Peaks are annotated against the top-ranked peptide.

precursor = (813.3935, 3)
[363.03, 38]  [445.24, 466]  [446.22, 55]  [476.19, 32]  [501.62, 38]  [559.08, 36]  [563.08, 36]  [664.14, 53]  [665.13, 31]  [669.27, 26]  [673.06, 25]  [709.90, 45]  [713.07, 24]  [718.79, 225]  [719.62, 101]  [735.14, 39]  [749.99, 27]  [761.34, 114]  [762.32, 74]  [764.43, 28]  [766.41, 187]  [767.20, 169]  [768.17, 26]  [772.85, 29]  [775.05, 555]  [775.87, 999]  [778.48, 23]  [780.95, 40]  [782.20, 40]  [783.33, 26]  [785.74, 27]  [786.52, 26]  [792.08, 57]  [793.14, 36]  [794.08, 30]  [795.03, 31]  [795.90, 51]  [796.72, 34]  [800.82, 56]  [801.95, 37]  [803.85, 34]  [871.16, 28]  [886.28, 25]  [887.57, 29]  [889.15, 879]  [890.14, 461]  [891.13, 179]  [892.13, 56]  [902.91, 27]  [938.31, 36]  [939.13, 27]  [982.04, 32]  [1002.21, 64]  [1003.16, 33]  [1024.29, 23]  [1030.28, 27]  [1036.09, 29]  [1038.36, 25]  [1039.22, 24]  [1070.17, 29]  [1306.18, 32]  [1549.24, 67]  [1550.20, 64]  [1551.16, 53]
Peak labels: 476.19 is y4, 563.08 is y5 +S, 664.14 is y6 +T, 735.14 is y7 +A, 792.08 is y8 +G, 889.15 is y9 +P, 445.24 is y9++, 1002.21 is y10 +I, 761.34 is y15++, 1024.29 is y20++, 718.79 is b13++, 938.31 is b18++, 1038.36 is b20++ +SI, 871.16 is y9-H2O, 766.41 is b14-H2O++, 775.05 is b14++ or y22+++, 793.14 is y8 M+1, 890.14 is y9 M+1, 1003.16 is y10 M+1
Candidates:
1. DKFPEANDFGSEVIPGATSIGMR 99%
Mods: none
Molecular formula: C106H164N28O36S
Intensity explained: 53%
Backbone bonds with an ion: 10 of 22
Order taken from the database: D1-F3, P4-D8, F9-V13, G21-R23

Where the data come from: The proteins were cleaved with trypsin. Frag. method: CID. MS2 resolution: low (0.5 m/z tolerance).